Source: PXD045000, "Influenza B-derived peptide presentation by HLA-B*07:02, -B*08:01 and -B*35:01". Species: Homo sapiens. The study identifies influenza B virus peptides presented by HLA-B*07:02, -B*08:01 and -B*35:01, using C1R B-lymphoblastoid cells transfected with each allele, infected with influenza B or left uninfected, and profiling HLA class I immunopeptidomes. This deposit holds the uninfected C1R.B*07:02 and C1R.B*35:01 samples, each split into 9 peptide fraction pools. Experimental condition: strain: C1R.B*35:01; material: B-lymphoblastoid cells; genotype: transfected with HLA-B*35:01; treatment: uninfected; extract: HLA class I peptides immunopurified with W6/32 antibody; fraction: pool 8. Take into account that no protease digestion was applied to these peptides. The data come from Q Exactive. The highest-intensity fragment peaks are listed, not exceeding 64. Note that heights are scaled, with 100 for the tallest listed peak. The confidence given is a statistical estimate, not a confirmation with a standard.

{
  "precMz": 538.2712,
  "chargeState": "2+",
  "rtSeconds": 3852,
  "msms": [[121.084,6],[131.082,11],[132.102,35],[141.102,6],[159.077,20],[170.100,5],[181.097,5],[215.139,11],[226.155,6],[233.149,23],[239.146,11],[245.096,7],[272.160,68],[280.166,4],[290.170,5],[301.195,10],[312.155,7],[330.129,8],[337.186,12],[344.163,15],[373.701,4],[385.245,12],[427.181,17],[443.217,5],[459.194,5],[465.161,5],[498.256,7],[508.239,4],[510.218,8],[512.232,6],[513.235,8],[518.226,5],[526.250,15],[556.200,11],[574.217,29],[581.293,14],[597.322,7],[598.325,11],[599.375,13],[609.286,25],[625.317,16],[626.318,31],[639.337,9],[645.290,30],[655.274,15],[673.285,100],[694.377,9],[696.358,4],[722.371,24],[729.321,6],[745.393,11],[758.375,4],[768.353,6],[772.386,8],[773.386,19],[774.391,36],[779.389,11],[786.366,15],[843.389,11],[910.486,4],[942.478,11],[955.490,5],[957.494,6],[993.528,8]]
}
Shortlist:
1. M[Oxidation]PVDDVIGTL, probability 0.99
Modified residues: oxidation on M1
Elemental formula: C46H78N10O17S
Calculated mass: 1074.5267 Da
Bonds covered: 8 of 9
Protein's organism: Homo sapiens
Order not shown by the fragments: M1-P2
Explained peaks: 131.08 int GT-CO, 132.10 y1, 159.08 int GT, 181.10 b2-CH4SO, 215.14 y2-H2O, 233.15 y2, 245.10 b2, 272.16 y3-H2O, 280.17 b3-CH4SO, 290.17 y3, 312.16 int PVD, 330.13 int VDD, 344.16 b3, 385.25 y4-H2O, 427.18 int PVDD, 443.22 int DDVI, 459.19 b4, 510.22 b5-CH4SO, 526.25 int PVDDV, 556.20 b5-H2O, 574.22 b5, 609.29 b6-CH4SO, 639.34 int PVDDVI, 645.29 a6, 655.27 b6-H2O, 673.29 b6, 722.37 b7-CH4SO, 758.38 a7, 768.35 b7-H2O, 779.39 b8-CH4SO, 786.37 b7, 843.39 b8, 910.49 y9-H2O